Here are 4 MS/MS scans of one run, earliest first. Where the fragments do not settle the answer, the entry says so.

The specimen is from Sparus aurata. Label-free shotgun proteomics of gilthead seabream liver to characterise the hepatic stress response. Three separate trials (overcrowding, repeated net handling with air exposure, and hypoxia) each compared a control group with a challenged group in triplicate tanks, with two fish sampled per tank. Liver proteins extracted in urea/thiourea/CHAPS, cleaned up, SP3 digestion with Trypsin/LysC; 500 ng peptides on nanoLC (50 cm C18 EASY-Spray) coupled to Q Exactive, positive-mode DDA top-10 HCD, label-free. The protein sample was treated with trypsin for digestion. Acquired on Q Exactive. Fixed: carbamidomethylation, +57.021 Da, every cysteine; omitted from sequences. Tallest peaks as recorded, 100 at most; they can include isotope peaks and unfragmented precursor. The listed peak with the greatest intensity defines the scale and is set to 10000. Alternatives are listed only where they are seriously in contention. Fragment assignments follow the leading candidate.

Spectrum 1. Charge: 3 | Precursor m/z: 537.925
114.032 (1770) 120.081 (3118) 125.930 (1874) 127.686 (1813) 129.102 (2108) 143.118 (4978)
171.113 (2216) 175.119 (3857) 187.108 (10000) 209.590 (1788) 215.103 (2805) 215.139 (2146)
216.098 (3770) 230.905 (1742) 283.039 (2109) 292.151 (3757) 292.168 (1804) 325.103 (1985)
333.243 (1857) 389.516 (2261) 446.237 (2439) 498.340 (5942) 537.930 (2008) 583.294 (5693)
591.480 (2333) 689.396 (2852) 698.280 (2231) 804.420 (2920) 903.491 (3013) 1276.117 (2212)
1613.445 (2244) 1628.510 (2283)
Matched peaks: 175.119 = y1, 187.108 = a2, 215.103 = b2, 292.151 = y5 2+, 446.237 = y4, 583.294 = y5
Assignment: DVSQELEEVHAEAR (90%)

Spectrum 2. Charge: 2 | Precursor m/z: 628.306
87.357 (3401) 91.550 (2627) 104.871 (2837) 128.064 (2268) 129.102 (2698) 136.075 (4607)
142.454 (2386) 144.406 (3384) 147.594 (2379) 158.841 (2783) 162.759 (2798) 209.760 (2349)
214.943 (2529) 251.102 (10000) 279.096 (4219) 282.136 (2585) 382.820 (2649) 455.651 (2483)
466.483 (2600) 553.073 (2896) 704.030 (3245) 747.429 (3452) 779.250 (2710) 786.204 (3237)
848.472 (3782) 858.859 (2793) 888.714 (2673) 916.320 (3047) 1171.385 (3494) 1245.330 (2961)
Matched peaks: 129.102 = y1-H2O, 136.075 = Y immonium, 251.102 = a2, 279.096 = b2, 747.429 = y7, 848.472 = y8
Assignment: DYETASLSEIK (85%)

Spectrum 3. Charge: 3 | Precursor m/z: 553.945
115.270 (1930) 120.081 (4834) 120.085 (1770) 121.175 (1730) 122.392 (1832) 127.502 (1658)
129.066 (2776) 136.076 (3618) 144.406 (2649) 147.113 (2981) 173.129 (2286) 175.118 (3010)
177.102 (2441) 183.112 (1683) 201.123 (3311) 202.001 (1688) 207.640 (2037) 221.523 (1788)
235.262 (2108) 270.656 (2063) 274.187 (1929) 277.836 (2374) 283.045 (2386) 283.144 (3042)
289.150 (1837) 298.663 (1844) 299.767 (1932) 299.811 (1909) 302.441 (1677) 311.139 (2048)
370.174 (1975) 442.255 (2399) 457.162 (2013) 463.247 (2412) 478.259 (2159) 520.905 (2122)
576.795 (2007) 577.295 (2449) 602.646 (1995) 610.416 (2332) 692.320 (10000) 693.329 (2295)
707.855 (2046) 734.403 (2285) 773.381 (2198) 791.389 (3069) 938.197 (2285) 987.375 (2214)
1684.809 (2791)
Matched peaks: 120.081 = F immonium, 136.076 = Y immonium, 147.113 = y1, 173.129 = a2, 183.112 = b2-H2O, 201.123 = b2, 289.150 = y6 2+, 463.247 = y5, 577.295 = y6, 692.320 = y7, 693.329 = y7 isotope, 773.381 = y8-H2O, 791.389 = y8
Assignment: VTFYGSTLVDNSSAAK (90%)

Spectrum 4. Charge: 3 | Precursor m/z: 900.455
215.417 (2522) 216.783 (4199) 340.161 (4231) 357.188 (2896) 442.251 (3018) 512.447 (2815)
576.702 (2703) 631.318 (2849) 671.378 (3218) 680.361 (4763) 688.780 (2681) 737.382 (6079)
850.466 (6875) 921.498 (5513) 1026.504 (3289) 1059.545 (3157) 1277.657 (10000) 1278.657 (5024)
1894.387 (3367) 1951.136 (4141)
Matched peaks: 631.318 = b7, 680.361 = y6, 737.382 = y7, 850.466 = y8, 921.498 = y9, 1026.504 = y20-NH3 2+, 1277.657 = y12, 1278.657 = y12 isotope
Assignment: GGGNVVFVSSVAGYQPMQALGPYSVSK (60%)